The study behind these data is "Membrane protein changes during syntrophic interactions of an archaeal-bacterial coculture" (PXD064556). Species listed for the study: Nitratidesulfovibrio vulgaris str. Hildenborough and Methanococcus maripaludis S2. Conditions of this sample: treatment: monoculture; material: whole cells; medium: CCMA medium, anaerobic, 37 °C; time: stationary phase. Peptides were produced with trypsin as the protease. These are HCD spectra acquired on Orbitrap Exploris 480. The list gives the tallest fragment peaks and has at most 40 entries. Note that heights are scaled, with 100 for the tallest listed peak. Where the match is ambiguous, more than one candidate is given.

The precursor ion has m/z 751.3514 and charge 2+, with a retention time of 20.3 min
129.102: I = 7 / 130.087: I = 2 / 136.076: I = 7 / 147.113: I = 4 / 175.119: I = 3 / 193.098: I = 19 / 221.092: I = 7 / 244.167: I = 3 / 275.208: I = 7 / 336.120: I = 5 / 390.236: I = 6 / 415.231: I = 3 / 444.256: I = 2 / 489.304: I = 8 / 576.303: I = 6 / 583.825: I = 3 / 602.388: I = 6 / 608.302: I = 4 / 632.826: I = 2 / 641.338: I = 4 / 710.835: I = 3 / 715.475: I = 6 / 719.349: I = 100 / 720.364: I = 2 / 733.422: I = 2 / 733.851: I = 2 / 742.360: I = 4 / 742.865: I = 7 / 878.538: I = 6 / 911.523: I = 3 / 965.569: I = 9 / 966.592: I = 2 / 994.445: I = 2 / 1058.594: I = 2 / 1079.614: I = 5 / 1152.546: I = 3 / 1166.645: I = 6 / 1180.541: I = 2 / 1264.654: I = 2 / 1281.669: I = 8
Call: GNDQFRFESVM[Oxidation]R
Certainty: highly likely
Modifications: oxidation on M11 | Chemical formula: C63H96N20O21S | Precursor mass error: +6.8 ppm | Intensity explained: 44% | Backbone bonds with an ion: 4 of 11 | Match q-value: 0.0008 | Source protein: Argininosuccinate synthase (argG, P61527) | Taxon: Methanococcus maripaludis | Measured neutral mass: 1500.688 Da | Residues whose order the peaks leave open: G1-D3, Q4-E8, S9-V10
What each peak is: 175.119 y1, 608.302 y9 2+, 994.445 b8, 1180.541 b10, 444.256 y4-CH4SO, 720.364 y6-CH4SO, 576.303 y9-CH4SO 2+, 1152.546 a10, 719.349 prec-CH4SO 2+
Apparently also in the isolation window: GYDSNSYLIVDKK (2+), giving 147.113 y1, 221.092 b2, 275.208 y2, 336.120 b3, 390.236 y3, 489.304 y4, 602.388 y5, 715.475 y6, 878.538 y7, 965.569 y8, 1079.614 y9, 1166.645 y10, 1281.669 y11